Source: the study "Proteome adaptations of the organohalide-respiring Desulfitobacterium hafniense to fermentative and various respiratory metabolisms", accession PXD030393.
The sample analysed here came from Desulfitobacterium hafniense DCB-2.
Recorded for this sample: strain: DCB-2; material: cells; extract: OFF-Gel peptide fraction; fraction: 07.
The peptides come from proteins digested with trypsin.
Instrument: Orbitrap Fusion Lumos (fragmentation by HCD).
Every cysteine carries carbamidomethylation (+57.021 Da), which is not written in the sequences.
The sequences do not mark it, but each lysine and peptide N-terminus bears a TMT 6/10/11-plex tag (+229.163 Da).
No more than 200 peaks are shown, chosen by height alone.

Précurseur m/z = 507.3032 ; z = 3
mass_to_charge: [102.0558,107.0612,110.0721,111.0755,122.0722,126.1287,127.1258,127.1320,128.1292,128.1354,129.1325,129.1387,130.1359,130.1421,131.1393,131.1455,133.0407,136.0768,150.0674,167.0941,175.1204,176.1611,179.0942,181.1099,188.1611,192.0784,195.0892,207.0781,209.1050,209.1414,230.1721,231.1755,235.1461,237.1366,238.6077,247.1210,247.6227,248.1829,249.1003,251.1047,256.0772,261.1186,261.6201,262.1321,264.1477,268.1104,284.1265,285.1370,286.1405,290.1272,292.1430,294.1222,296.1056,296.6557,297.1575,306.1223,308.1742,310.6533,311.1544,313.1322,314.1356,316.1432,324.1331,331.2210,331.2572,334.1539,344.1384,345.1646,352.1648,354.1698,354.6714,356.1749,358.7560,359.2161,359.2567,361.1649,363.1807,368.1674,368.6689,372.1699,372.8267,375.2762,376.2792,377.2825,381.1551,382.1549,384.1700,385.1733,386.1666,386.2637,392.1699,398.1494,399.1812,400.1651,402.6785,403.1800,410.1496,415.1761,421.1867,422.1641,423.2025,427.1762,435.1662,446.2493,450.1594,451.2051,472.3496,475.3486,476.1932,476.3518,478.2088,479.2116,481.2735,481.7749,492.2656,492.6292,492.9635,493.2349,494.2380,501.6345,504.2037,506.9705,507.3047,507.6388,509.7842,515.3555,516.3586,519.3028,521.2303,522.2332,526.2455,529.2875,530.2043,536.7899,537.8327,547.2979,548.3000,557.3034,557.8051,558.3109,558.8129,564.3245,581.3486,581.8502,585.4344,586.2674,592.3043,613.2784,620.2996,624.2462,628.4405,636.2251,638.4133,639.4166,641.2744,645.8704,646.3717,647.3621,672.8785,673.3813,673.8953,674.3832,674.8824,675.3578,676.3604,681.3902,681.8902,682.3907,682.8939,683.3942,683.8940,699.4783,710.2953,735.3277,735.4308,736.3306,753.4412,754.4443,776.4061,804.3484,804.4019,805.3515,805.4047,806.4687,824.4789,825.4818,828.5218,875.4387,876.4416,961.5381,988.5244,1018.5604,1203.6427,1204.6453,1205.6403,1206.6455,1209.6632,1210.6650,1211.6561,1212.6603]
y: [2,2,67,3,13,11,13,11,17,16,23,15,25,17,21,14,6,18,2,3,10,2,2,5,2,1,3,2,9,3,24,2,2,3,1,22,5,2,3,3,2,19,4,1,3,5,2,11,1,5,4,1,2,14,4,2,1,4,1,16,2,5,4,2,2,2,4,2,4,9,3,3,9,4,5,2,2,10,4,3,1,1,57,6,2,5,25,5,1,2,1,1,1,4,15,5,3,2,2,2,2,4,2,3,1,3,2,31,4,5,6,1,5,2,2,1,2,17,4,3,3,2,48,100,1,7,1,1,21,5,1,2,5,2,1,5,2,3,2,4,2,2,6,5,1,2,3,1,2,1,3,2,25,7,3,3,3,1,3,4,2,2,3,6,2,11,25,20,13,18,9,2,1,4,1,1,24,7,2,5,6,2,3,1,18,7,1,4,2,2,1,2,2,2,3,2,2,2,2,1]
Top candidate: ESTQEAIKR, probable
Chemical formula: C59[13C]8H116N16[15N]2O21; Monoisotopic mass: 1518.8772 Da; Backbone bonds with an ion: 8 of 8; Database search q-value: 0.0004; Protein: Copper-exporting P-type ATPase (Dhaf_3727, B8FRI3); Organism: Desulfitobacterium hafniense; Measured neutral mass: 1518.888 Da
Explained peaks:
102.0558  imm(E)
126.1287  reporter ion
127.1258  reporter ion
127.1320  reporter ion
128.1292  reporter ion
128.1354  reporter ion
129.1325  reporter ion
129.1387  reporter ion
130.1359  reporter ion
130.1421  reporter ion
131.1393  reporter ion
131.1455  reporter ion
175.1204  y(1)
230.1721  whole tag
231.1755  whole tag+i
331.2210  a(1)
358.7560  y(4)(2+)
359.2161  b(1)
359.2567  y(4)(2+)+i
446.2493  b(2)
507.3047  p(3+)
515.3555  y(2)-17
516.3586  y(2)-17+i
519.3028  a(3)
529.2875  b(3)-18
537.8327  y(7)(2+)
547.2979  b(3)
548.3000  b(3)+i
581.3486  y(8)(2+)
581.8502  y(8)(2+)+i
628.4405  y(3)-17
647.3621  a(4)
675.3578  b(4)
676.3604  b(4)+i
699.4783  y(4)-17
776.4061  a(5)
804.4019  b(5)
805.4047  b(5)+i
828.5218  y(5)-17
875.4387  b(6)
876.4416  b(6)+i
988.5244  b(7)